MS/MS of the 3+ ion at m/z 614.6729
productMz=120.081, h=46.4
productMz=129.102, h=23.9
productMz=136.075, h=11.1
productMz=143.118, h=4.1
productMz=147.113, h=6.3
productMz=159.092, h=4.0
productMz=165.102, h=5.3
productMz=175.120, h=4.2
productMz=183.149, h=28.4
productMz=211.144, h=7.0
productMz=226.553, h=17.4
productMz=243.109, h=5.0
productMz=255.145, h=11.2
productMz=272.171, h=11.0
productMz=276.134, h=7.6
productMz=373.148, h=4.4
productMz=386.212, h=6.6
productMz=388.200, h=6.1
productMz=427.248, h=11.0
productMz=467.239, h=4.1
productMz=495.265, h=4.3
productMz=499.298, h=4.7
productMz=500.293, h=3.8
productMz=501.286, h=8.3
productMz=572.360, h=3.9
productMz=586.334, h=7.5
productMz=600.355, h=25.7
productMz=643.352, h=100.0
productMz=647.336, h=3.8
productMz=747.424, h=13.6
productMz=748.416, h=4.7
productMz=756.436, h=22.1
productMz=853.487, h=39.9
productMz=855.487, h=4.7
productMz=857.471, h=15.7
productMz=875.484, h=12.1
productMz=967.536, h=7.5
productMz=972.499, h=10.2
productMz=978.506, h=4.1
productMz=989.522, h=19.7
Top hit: KMQIVFQNPIGSLNPR - 99%
Modified residues: none; Precursor mass error: -0.7 ppm; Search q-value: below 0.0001; Neutral mass: 1840.997 Da
Peak annotations: 175.120 = y1; 272.171 = y2; 386.212 = y3; 499.298 = y4; 586.334 = y5; 643.352 = y6; 756.436 = y7; 853.487 = y8; 427.248 = y8^2; 967.536 = y9; 857.471 = y15^2; 388.200 = b3; 501.286 = b4; 600.355 = b5; 747.424 = b6; 875.484 = b7; 989.522 = b8; 495.265 = b8^2; 255.145 = y2-NH3; 972.499 = b8-NH3; 572.360 = a5; 183.149 = internal-PI-CO; 211.144 = internal-PI; 243.109 = internal-QN; 276.134 = internal-FQ; 120.081 = immonium F

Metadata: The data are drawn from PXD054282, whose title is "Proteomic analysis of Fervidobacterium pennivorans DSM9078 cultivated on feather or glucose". Material from Fervidobacterium pennivorans DSM 9078 was analysed. Conditions of this sample: strain: DSM 9078; genome: CP003260. Protease: trypsin. MS/MS acquired on Orbitrap Exploris 480.